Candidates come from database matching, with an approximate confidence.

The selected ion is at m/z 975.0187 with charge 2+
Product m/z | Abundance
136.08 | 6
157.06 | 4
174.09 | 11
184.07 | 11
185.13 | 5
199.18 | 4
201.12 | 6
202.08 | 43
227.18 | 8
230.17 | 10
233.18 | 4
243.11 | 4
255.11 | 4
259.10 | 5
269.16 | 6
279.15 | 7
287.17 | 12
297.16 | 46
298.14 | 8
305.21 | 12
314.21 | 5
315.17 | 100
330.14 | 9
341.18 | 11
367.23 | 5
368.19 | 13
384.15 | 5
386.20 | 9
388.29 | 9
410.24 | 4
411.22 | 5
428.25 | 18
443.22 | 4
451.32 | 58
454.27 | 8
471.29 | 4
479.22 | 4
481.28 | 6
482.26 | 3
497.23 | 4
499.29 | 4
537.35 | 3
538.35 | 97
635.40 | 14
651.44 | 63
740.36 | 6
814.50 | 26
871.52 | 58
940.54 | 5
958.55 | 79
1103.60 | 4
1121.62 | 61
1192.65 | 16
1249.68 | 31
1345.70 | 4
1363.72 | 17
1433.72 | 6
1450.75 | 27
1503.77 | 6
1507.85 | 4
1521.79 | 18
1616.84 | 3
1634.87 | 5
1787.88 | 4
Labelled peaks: 451.32 = y1 +K[TMTpro] | 538.35 = y2 +S | 651.44 = y3 +L | 814.50 = y4 +Y | 871.52 = y5 +G | 958.55 = y6 +S | 1121.62 = y7 +Y | 1192.65 = y8 +A | 1249.68 = y9 +G | 1363.72 = y10 +N | 1450.75 = y11 +S | 1521.79 = y12 +A | 1634.87 = y13 +L | 202.08 = b2 +NS | 315.17 = b3 +I | 428.25 = b4 +L | 499.29 = b5 +A | 940.54 = y6-H2O | 1103.60 = y7-H2O | 1345.70 = y10-H2O | 1433.72 = y11-NH3 | 1503.77 = y12-H2O | 184.07 = b2-H2O | 297.16 = b3-H2O | 298.14 = b3-NH3 | 410.24 = b4-H2O | 411.22 = b4-NH3 | 481.28 = b5-H2O | 482.26 = b5-NH3 | 740.36 = b8-NH3 | 174.09 = a2 | 287.17 = a3 | 471.29 = a5 | 185.13 = int LA | 199.18 = int IL-CO | 201.12 = int SI | 227.18 = int IL | 243.11 = int NGA | 259.10 = int SNG | 314.21 = int SIL | 330.14 = int ASNG | 386.20 = int LASN | 136.08 = imm(Y) | 305.21 = intact tag
ID: NSILASNGAYSGYLSK[TMTpro]
Probability: 99%
Modifications: a TMTpro tag on K16
Precursor error: +0.1 ppm
Explained intensity: 88%
Bonds covered: 14 of 15
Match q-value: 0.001
Taxon: Python bivittatus
Neutral mass: 1948.023 Da

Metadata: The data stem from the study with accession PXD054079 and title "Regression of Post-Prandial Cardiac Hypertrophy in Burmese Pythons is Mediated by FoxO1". Sample species: Python bivittatus. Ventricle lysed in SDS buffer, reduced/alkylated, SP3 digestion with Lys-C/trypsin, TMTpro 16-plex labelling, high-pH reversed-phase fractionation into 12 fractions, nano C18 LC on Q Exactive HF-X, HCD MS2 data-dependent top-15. Conditions of this sample: material: heart ventricle tissue; mixed: pooled feeding timepoints (TMT multiplex). Digestion of the proteins employed trypsin. Analysis was carried out on Q Exactive HF-X. Fragment peaks have been charge-reduced to 1+ wherever their charge could be determined.